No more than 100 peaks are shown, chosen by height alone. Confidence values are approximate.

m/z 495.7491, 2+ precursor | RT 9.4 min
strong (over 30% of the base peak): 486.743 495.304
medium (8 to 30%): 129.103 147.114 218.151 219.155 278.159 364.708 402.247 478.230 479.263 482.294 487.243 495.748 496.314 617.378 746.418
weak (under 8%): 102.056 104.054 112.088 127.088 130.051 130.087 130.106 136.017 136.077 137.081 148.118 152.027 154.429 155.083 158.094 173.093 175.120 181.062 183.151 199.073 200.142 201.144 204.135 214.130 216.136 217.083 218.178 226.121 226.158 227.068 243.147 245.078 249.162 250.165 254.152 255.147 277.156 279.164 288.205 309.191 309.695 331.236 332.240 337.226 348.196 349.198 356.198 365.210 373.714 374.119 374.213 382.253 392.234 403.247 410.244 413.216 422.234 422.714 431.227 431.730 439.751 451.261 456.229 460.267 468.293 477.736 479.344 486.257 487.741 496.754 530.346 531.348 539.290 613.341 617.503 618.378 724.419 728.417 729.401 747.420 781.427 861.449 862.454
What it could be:
- EDESKNLR [99%]
Bond coverage: 7 of 7
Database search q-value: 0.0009
Protein: Heterodisulfide reductase subunit A (SAMN02745219_00967, A0A1M6DM15)
Position in protein: 318-325
Residues the ladder does not order: none
Fragment ions:
p-18^2 486.743
p^2 495.748
p-18^2 M+1 487.243
y5 617.378
y6-18^2 364.708
y3 402.247
y6 746.418
y7^2 431.227
y4 530.346
y5^2 309.191
a1 102.056
b2-18 227.068
b2 245.078
y1 175.120
a2 217.083
y6^2 373.714
y6-18^2 M+1 365.210
y7^2 M+1 431.730
y7 861.449
internal KN 243.147
y2 288.205
y5 M+1 618.378
y4 M+1 531.348
y6 M+1 747.420
internal SK 216.136
b3 374.119
y7 M+1 862.454
y6-17 729.401
y5^2 M+1 309.695
y3 M+1 403.247
y6-18 728.417
Imm-R-17 112.088
y6^2 M+1 374.213
p-18^2 M+2 487.741
y1-17 158.094
y7-17^2 422.714

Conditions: The sample material stems from Desulfofundulus sp. TPOSR. Conditions of this sample: strain: TPOSR (DSM 110707); genome: GCF_011393055.1; material: cells; treatment: methanol (20 mM) as electron donor; time: mid-exponential phase. Digest: trypsin. Mass spectrometer Orbitrap Exploris 480, fragmentation HCD.